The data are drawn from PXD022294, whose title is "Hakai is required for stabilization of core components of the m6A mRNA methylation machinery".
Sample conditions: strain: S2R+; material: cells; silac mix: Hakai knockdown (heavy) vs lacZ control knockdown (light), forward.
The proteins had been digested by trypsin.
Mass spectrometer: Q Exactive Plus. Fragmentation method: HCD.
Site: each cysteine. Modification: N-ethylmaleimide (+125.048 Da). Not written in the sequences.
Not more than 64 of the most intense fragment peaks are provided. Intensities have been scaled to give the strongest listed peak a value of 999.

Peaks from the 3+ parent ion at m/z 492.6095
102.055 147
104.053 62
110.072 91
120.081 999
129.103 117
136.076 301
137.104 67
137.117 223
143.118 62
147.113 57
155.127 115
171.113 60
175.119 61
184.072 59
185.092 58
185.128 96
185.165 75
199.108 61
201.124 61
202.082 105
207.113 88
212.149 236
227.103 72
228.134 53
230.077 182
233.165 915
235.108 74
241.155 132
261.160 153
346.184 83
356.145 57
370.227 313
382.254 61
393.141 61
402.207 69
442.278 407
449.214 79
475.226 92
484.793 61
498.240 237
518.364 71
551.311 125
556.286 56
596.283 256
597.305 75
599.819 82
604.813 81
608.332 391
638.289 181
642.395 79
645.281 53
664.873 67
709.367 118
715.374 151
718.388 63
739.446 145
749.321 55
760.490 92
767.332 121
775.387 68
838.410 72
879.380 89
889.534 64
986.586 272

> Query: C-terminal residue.
The residue is lysine (K).

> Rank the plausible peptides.
FINDPEEIK[+8.0142]AVGK[+8.0142]
Confidence: secure

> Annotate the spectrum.
102.06 = Imm-E | 120.08 = Imm-F | 137.12 = y1-H2O | 143.12 = internal AV-CO | 155.13 = y1 | 171.11 = internal AV | 199.11 = internal PE-CO | 202.08 = internal ND-CO | 212.15 = y2 | 227.10 = internal PE | 228.13 = internal IN | 230.08 = internal ND | 233.17 = a2 | 261.16 = b2 | 356.15 = internal PEE | 382.25 = y4 | 484.79 = y9-H2O²⁺ | 518.36 = y5 | 551.31 = y10²⁺ | 599.82 = y11-NH3²⁺ | 608.33 = y11²⁺ | 664.87 = y12²⁺ | 760.49 = y7 | 889.53 = y8 | 986.59 = y9